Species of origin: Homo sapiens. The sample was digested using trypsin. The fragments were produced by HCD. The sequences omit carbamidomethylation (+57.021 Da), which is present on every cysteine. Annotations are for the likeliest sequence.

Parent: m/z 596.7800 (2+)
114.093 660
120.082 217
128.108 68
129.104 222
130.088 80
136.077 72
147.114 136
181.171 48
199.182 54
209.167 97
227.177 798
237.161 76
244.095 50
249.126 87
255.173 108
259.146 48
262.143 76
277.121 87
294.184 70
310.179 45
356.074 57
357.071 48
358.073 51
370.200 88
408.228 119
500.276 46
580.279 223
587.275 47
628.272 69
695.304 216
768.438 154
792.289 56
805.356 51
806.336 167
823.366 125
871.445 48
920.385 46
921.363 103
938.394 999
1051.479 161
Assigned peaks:
938.394	y8
227.177	a2
114.093	a1
580.279	y5
129.104	y1-H2O
120.082	F immonium
695.304	y6
806.336	y7-NH3
1051.479	y9
147.114	y1
823.366	y7
408.228	y3
255.173	b2
921.363	y8-NH3
370.200	b3
130.088	y1-NH3
237.161	b2-H2O
294.184	y2
805.356	y7-H2O
244.095	int(DQ)
920.385	y8-H2O
Peptide matches:
#1 (ac)-VIDQDGDNFK - very likely, 90%
Formula: C51H77N13O20; Calculated mass: 1191.5408 Da; Error: +3.9 ppm; Share of listed intensity explained: 79%; Bonds covered: 8 of 9; Protein match: Retinol-binding protein 2 (RBP2, P50120); Location: 42-51; Measured neutral mass: 1191.545 Da; Order not fixed by the main ion series: G6-D7